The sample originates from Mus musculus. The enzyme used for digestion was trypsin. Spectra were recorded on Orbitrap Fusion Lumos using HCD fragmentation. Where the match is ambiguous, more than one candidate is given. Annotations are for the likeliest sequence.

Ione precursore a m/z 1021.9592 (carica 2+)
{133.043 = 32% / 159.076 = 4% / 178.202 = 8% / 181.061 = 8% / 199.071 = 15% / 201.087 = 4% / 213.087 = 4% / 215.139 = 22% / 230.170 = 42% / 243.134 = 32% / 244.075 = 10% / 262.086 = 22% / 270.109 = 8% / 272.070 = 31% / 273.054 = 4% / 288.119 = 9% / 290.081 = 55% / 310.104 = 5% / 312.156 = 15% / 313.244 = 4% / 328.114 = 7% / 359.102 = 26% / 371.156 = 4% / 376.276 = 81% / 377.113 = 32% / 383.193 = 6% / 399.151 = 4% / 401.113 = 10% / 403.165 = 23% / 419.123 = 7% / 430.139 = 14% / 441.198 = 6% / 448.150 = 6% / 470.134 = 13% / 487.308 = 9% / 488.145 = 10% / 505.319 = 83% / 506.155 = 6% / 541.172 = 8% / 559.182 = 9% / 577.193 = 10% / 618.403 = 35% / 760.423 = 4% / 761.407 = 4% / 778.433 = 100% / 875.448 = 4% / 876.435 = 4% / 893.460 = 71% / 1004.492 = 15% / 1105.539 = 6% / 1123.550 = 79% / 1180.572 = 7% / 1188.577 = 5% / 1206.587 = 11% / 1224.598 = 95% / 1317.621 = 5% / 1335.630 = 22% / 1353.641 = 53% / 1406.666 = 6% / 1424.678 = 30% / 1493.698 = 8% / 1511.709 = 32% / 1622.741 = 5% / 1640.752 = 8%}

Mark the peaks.
376.276 y1+, 505.319 y2+, 618.403 y3+, 778.433 y4+, 893.460 y5+, 1123.550 y7+, 1224.598 y8+, 1353.641 y9+, 1424.678 y10+, 1511.709 y11+, 1640.752 y12+, 243.134 b2+, 403.165 b3+, 487.308 y2-H2O+, 760.423 y4-H2O+, 761.407 y4-NH3+, 875.448 y5-H2O+, 876.435 y5-NH3+, 1004.492 y6-H2O+, 1105.539 y7-H2O+, 1206.587 y8-H2O+, 1335.630 y9-H2O+, 1406.666 y10-H2O+, 1493.698 y11-H2O+, 1622.741 y12-H2O+, 215.139 a2+, 159.076 int SA, 201.087 int AE, 262.086 int EC(cam)-CO, 270.109 int ESA-H2O, 272.070 int EC(cam)-H2O, 288.119 int ESA, 290.081 int EC(cam), 359.102 int C(cam)ES-H2O, 377.113 int C(cam)ES, 401.113 int EC(cam)E-H2O, 419.123 int EC(cam)E, 448.150 int C(cam)ESA, 506.155 int EC(cam)ES, 133.043 immonium C(cam), 230.170 intact tag

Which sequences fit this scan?
IEC(cam)ESAETTEDC(cam)IEK(tmt)
Reliability: secure, 99%
Competing matches: nothing close

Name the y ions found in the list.
y1, y2, y3, y4, y5, y7, y8, y9, y10, y11 and y12.